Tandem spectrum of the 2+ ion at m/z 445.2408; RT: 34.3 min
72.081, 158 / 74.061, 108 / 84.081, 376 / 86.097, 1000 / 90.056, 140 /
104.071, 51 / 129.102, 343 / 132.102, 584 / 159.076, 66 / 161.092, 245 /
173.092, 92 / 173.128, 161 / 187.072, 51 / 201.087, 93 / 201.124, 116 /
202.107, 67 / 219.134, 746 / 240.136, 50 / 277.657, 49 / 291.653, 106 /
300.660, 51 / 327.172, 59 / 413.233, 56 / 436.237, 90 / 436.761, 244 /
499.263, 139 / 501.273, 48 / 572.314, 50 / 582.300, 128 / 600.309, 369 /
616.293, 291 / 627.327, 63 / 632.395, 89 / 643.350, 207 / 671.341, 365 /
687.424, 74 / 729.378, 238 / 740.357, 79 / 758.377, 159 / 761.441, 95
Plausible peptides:
* KEDARASL (confidence 0.65)
Ions assigned:
72.081, 158 <unassigned> / 74.061, 108 <unassigned> / 84.081, 376 <imm K-NH3> / 86.097, 1000 <imm L/I> / 90.056, 140 <unassigned> /
104.071, 51 <unassigned> / 129.102, 343 <unassigned> / 132.102, 584 <y1> / 159.076, 66 <int AS> / 161.092, 245 <unassigned> /
173.092, 92 <unassigned> / 173.128, 161 <unassigned> / 187.072, 51 <int DA> / 201.087, 93 <unassigned> / 201.124, 116 <y2-H2O> /
202.107, 67 <unassigned> / 219.134, 746 <y2> / 240.136, 50 <b2-H2O> / 277.657, 49 <unassigned> / 291.653, 106 <b5-H2O 2+> /
300.660, 51 <b5 2+> / 327.172, 59 <b6-H2O 2+> / 413.233, 56 <unassigned> / 436.237, 90 <precursor-H2O 2+> / 436.761, 244 <unassigned> /
499.263, 139 <unassigned> / 501.273, 48 <unassigned> / 572.314, 50 <a5> / 582.300, 128 <b5-H2O> / 600.309, 369 <b5> /
616.293, 291 <unassigned> / 627.327, 63 <unassigned> / 632.395, 89 <unassigned> / 643.350, 207 <a6> / 671.341, 365 <b6> /
687.424, 74 <unassigned> / 729.378, 238 <unassigned> / 740.357, 79 <unassigned> / 758.377, 159 <b7> / 761.441, 95 <unassigned>

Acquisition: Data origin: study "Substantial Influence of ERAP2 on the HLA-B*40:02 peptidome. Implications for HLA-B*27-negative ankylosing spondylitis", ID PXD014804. Organism of origin: Homo sapiens. These peptides were analyzed without prior protease digestion. Fragment spectra were generated by HCD and measured on Q Exactive.